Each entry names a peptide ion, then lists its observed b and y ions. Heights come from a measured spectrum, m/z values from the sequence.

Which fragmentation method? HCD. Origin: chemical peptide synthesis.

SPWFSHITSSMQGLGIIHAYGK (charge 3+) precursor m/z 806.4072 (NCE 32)
147.113,0.080 "y(1)"
185.092,0.190 "b(2)"
204.134,0.280 "y(2)"
288.150,0.050 "y(5)^2"
344.692,0.040 "y(6)^2"
367.198,0.310 "y(3)"
371.171,0.220 "b(3)"
371.669,0.030 "b(6)^2"
401.235,0.050 "y(7)^2"
428.211,0.040 "b(7)^2"
429.745,0.160 "y(8)^2"
438.235,0.380 "y(4)"
478.735,0.130 "b(8)^2"
486.287,0.080 "y(9)^2"
514.798,0.070 "y(10)^2"
518.240,0.090 "b(4)"
522.251,0.080 "b(9)^2"
565.767,0.100 "b(10)^2"
575.294,0.690 "y(5)"
578.827,0.020 "y(11)^2"
605.272,0.040 "b(5)"
631.287,0.040 "b(11)^2"
644.348,0.030 "y(12)^2"
688.378,0.550 "y(6)"
695.316,0.080 "b(12)^2"
723.827,0.180 "b(13)^2"
731.380,0.010 "y(14)^2"
742.331,0.180 "b(6)"
780.369,0.030 "b(14)^2"
781.903,0.030 "y(15)^2"
801.462,0.130 "y(7)"
808.880,0.040 "b(15)^2"
855.415,0.280 "b(7)"
858.483,1.000 "y(8)"
906.975,0.040 "y(17)^2"
950.491,0.060 "y(18)^2"
956.462,0.130 "b(8)"
971.567,0.160 "y(9)"
990.493,0.040 "b(18)^2"
1024.025,0.050 "y(19)^2"
1026.012,0.020 "b(19)^2"
1028.589,0.640 "y(10)"
1043.495,0.090 "b(9)"
1107.544,0.020 "b(20)^2"
1117.065,0.040 "y(20)^2"
1130.526,0.170 "b(10)"
1156.647,0.080 "y(11)"
1261.567,0.120 "b(11)"
1287.688,0.040 "y(12)"
1374.720,0.030 "y(13)"
1389.626,0.030 "b(12)"
1446.647,0.120 "b(13)"
1461.752,0.040 "y(14)"
1562.800,0.070 "y(15)"
1616.753,0.030 "b(15)"
1675.884,0.020 "y(16)"

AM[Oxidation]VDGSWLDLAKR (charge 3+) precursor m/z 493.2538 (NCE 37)
175.119,0.320 "y(1)"
219.080,0.300 "b(2)"
244.171,0.050 "y(4)^2"
301.685,0.040 "y(5)^2"
303.214,0.090 "y(2)"
318.148,0.020 "b(3)"
358.227,0.050 "y(6)^2"
374.251,0.320 "y(3)"
433.175,0.010 "b(4)"
451.266,0.070 "y(7)^2"
487.335,0.570 "y(4)"
494.782,0.040 "y(8)^2"
523.293,0.090 "y(9)^2"
577.229,0.020 "b(6)"
580.807,0.100 "y(10)^2"
602.362,1.000 "y(5)"
630.341,0.020 "y(11)^2"
715.446,0.580 "y(6)"
901.525,0.200 "y(7)"
988.557,0.050 "y(8)"
1045.579,0.120 "y(9)"
1160.606,0.100 "y(10)"

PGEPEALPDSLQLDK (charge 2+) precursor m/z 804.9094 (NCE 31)
147.113,0.100 "y(1)"
155.081,0.360 "b(2)"
262.140,0.090 "y(2)"
284.124,0.610 "b(3)"
375.224,0.090 "y(3)"
381.177,0.060 "b(4)"
458.243,0.030 "y(8)^2"
503.282,0.080 "y(4)"
510.219,0.080 "b(5)"
581.257,0.160 "b(6)"
616.366,0.030 "y(5)"
663.351,0.170 "y(12)^2"
694.341,0.170 "b(7)"
703.398,0.150 "y(6)"
818.425,0.050 "y(7)"
915.478,1.000 "y(8)"
1028.562,0.180 "y(9)"
1099.599,0.210 "y(10)"
1106.536,0.020 "b(11)"
1228.642,0.070 "y(11)"
1234.595,0.020 "b(12)"
1325.695,0.410 "y(12)"
1511.759,0.030 "y(14)"

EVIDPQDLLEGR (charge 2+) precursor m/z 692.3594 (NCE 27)
175.119,0.040 "y(1)"
229.118,0.550 "b(2)"
232.140,0.090 "y(2)"
342.202,0.070 "b(3)"
361.183,0.060 "y(3)"
457.229,0.090 "b(4)"
464.248,0.670 "y(8)^2"
474.267,0.070 "y(4)"
521.762,0.100 "y(9)^2"
578.304,0.040 "y(10)^2"
587.351,0.080 "y(5)"
682.341,0.030 "b(6)"
702.378,0.110 "y(6)"
830.437,0.050 "y(7)"
927.489,1.000 "y(8)"
1042.516,0.460 "y(9)"
1155.600,0.260 "y(10)"

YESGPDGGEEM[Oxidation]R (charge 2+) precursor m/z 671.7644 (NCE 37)
175.119,0.164 "y(1)"
293.113,0.927 "b(2)"
322.154,0.182 "y(2)"
380.145,0.109 "b(3)"
451.197,0.164 "y(3)"
453.685,1.000 "y(8)^2"
482.195,0.218 "y(9)^2"
525.711,0.055 "y(10)^2"
580.240,0.091 "y(4)"
637.261,0.236 "y(5)"
694.282,0.836 "y(6)"
809.309,0.527 "y(7)"
906.362,0.327 "y(8)"
963.384,0.236 "y(9)"
1050.416,0.455 "y(10)"
1179.458,0.036 "y(11)"

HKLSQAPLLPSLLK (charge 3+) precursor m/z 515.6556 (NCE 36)
147.113,0.110 "y(1)"
233.642,0.010 "b(4)^2"
260.197,0.140 "y(2)"
266.161,0.140 "b(2)"
279.186,0.050 "y(5)^2"
333.190,0.030 "b(6)^2"
373.281,0.080 "y(3)"
379.245,0.070 "b(3)"
381.716,0.150 "b(7)^2"
438.259,0.070 "b(8)^2"
440.797,0.120 "y(8)^2"
460.313,0.100 "y(4)"
466.277,0.050 "b(4)"
494.801,0.010 "b(9)^2"
540.345,0.010 "y(10)^2"
557.366,1.000 "y(5)"
594.336,0.060 "b(5)"
665.373,0.190 "b(6)"
670.450,0.390 "y(6)"
783.534,0.190 "y(7)"
875.510,0.060 "b(8)"
880.587,0.410 "y(8)"
951.624,0.030 "y(9)"
988.594,0.030 "b(9)"